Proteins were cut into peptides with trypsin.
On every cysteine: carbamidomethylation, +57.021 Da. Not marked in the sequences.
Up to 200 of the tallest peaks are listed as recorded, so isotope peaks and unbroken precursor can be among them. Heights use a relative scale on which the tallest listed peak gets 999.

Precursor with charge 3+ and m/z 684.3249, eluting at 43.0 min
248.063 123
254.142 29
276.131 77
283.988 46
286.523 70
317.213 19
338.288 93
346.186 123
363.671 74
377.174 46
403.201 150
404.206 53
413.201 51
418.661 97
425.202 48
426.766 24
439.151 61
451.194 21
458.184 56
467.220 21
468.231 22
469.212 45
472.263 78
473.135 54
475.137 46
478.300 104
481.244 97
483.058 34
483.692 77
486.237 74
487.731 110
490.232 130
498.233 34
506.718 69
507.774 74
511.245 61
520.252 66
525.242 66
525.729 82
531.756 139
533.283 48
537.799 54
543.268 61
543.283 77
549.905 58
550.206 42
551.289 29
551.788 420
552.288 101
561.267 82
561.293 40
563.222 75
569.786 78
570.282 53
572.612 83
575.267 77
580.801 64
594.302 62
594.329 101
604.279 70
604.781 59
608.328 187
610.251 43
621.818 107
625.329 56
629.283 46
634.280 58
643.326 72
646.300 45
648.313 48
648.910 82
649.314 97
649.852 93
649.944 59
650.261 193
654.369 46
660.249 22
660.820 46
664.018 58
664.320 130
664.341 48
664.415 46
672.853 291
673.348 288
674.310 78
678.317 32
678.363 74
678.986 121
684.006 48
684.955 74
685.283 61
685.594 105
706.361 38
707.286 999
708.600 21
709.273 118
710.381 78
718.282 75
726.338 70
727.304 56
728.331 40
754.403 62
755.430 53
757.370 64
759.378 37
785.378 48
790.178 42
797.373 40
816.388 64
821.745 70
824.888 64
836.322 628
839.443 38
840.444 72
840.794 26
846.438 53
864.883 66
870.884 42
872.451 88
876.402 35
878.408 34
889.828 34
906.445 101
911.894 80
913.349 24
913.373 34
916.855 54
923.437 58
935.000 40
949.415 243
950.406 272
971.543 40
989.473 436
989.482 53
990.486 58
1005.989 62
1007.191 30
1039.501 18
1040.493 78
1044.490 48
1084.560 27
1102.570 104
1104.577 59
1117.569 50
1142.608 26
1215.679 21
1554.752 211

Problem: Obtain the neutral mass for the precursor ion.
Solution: 2049.953 Da, found by subtracting 1.00728 from the m/z and multiplying the difference by 3.

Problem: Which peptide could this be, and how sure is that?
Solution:
#1 MVNRYPDLLIEGCSGGGGR (high, 99%)

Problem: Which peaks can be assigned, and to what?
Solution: 346.186 = y4; 403.201 = y5; 404.206 = y5 isotope; 418.661 = y9²⁺; 486.237 = b8-H2O²⁺; 490.232 = y6; 531.756 = y11²⁺; 533.283 = VNRY internal; 543.283 = b9-NH3²⁺; 551.788 = b9²⁺; 552.288 = b9²⁺ isotope; 608.328 = b10²⁺; 646.300 = b5-H2O; 650.261 = y7; 664.320 = b5; 664.341 = b11-NH3²⁺; 672.853 = b11²⁺; 678.317 = precursor-H2O³⁺; 707.286 = y8; 816.388 = b14-NH3²⁺; 824.888 = b14²⁺; 836.322 = y9; 876.402 = b7; 949.415 = y10; 989.482 = b8; 990.486 = b8 isotope; 1044.490 = y11-H2O; 1084.560 = b9-H2O; 1102.570 = b9

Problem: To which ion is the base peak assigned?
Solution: The ion y8 accounts for m/z 707.286: the last 8 residues (GCSGGGGR), charge 1+.

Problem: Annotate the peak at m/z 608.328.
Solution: m/z 608.328, ion b10²⁺, the first 10 residues (MVNRYPDLLI), charge 2+.

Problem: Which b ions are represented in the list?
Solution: b5, b7, b8, b9, b10, b11 and b14.